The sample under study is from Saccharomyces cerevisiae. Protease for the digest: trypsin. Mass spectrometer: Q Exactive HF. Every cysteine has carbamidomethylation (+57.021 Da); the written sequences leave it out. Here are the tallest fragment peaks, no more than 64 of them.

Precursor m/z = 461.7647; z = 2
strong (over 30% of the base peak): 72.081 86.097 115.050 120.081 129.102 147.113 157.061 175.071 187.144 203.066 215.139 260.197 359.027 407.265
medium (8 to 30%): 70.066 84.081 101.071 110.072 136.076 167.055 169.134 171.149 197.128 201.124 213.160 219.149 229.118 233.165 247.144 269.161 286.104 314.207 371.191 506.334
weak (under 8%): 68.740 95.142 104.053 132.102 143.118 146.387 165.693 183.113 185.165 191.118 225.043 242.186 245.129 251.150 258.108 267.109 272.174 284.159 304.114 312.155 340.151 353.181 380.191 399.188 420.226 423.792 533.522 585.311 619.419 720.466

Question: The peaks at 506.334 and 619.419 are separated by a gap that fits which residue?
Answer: Gap of 113.085 observed, consistent with residue mass 113.084 for leucine or isoleucine (L/I).

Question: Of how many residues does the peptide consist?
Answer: Residue count: 8.

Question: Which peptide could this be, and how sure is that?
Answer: SDTLVFLK
ID confidence: 99%

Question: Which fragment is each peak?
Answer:
* 147.113 = y1
* 260.197 = y2
* 407.265 = y3
* 506.334 = y4
* 619.419 = y5
* 720.466 = y6
* 203.066 = b2
* 304.114 = b3
* 129.102 = y1-H2O
* 242.186 = y2-H2O
* 286.104 = b3-H2O
* 399.188 = b4-H2O
* 175.071 = a2
* 185.165 = LV-CO internal
* 187.144 = TL-CO internal
* 197.128 = TL-H2O internal
* 213.160 = LV internal
* 215.139 = TL internal
* 219.149 = VF-CO internal
* 247.144 = VF internal
* 314.207 = TLV internal
* 72.081 = imm(V)
* 84.081 = imm(K-NH3)
* 86.097 = imm(L/I)
* 120.081 = imm(F)

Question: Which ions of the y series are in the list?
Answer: y1, y2, y3, y4, y5 and y6.